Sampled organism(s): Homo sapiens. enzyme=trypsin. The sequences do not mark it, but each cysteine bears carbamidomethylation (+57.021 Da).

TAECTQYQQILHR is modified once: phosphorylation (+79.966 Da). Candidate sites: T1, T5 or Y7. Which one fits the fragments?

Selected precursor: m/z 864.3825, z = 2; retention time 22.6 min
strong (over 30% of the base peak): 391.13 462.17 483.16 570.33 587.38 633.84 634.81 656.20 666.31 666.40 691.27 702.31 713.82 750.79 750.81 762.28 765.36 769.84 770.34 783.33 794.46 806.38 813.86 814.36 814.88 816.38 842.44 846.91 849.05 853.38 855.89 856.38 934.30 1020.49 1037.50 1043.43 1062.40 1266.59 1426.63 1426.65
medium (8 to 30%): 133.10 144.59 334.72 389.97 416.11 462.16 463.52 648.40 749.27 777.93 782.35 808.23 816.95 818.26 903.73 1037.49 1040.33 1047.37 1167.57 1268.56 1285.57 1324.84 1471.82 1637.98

The site is Y7, that is, TAECTQY(ph)QQILHR. Looking at b6+ at 691.27 and y7+ at 1037.49, the match is with Y7, not with T5. On the basis of b6+ at 691.27, y10++ at 713.82 and y12++ at 813.86, the site that fits is Y7, not T1.

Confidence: near certain
Fragment assignments: 391.13 (internal-ECT); 462.16 (b4+); 666.40 (y5+); 691.27 (b6+); 713.82 (y10++); 769.84 (y11-NH3++); 770.34 (y11-NH3++ 13C); 794.46 (y6+); 813.86 (y12++); 814.36 (y12++ 13C); 934.30 (b7+); 1037.49 (y7+); 1266.59 (y9+); 1426.63 (y10+)